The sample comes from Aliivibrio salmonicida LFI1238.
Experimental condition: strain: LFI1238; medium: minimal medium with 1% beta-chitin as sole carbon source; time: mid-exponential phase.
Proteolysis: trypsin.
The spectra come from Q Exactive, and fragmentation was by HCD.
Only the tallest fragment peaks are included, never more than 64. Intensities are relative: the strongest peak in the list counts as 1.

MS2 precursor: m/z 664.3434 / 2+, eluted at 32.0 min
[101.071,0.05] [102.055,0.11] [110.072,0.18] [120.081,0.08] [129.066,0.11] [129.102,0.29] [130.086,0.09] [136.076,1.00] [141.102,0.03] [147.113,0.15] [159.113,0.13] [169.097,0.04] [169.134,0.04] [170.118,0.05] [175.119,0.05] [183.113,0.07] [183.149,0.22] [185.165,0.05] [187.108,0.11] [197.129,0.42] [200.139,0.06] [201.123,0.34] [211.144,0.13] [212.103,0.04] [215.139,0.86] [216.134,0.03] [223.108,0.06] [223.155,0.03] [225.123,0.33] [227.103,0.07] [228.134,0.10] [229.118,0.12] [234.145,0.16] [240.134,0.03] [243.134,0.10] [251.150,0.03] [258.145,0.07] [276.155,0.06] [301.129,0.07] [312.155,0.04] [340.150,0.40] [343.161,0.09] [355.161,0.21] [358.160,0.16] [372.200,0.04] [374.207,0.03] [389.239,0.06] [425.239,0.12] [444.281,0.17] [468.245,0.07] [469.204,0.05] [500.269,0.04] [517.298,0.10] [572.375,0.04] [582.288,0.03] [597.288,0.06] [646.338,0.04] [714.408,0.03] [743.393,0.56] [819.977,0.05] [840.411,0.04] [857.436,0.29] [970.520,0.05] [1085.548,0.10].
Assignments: y1 (147.113), y2 (276.155), y3 (389.239), y4 (517.298), y5 (646.338), y6 (743.393), y6^2 (372.200), y7 (857.436), y8 (970.520), y9 (1085.548), b2 (243.134), b3 (358.160), y1-H2O (129.102), y1-NH3 (130.086), y2-H2O (258.145), y4-NH3 (500.269), y7-NH3 (840.411), b2-H2O (225.123), b3-H2O (340.150), a1 (102.055), a2 (215.139), int(IN-CO) (200.139), int(ID-CO) (201.123), int(NP) (212.103), int(PE) (227.103), int(IN) (228.134), int(ID) (229.118), int(DIN) (343.161), int(PEQ) (355.161), int(PEQL) (468.245), int(NPEQ) (469.204), int(PEQLE) (597.288), imm(Q) (101.071)
Potential peptides:
* EIDINPEQLEK	99%
Formula: C57H94N14O22 | Mass error: +4.2 ppm | Share of listed intensity explained: 59% | Bond coverage: 9 of 10 | Protein match: Recombination-associated protein RdgC (rdgC, B6EK88)